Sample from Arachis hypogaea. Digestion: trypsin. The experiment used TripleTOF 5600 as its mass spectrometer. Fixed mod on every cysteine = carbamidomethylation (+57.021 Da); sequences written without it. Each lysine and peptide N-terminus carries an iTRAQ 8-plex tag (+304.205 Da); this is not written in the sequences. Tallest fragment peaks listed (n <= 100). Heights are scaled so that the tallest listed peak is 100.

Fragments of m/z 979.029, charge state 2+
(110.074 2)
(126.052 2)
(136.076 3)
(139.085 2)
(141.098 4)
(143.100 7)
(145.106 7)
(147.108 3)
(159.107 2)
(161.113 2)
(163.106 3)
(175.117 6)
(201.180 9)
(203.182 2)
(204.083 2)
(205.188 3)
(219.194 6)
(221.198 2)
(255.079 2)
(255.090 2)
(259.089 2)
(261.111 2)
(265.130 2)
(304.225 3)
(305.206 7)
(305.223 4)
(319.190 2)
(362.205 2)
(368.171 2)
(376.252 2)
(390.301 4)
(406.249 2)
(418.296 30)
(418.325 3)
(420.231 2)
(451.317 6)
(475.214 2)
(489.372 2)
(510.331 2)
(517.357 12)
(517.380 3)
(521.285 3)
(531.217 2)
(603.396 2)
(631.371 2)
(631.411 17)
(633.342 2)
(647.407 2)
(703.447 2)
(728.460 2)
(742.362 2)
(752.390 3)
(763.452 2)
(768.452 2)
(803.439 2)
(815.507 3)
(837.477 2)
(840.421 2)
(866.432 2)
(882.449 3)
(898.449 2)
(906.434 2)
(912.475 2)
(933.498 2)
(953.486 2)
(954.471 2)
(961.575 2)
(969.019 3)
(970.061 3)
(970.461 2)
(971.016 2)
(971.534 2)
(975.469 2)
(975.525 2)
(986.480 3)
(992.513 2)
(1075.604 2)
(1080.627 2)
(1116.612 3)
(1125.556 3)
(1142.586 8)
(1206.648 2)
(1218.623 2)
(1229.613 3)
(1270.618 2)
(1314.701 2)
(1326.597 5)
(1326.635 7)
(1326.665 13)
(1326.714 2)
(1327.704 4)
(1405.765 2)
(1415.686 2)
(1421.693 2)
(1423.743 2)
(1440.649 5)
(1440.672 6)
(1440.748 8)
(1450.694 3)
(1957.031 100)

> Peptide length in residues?
Length: 14 residues.

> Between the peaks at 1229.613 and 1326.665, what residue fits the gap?
Spacing 97.052 -> proline (P), residue mass 97.053.

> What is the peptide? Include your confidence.
1. IVNPSPYMTYLQAR (confidence 99%)

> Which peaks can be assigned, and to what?
m/z 418.296: b(1)
m/z 631.411: b(3)
m/z 1326.665: y(11)
m/z 517.357: b(2)
m/z 1142.586: y(9)
m/z 175.117: y(1)
m/z 1440.672: y(12)
m/z 390.301: a(1)
m/z 1229.613: y(10)
m/z 815.507: b(5)
m/z 1125.556: y(9)-NH3
m/z 136.076: Imm-Y
m/z 882.449: y(7)
m/z 633.342: y(5)-NH3
m/z 1075.604: b(7)
m/z 489.372: a(2)
m/z 1206.648: b(8)
m/z 728.460: b(4)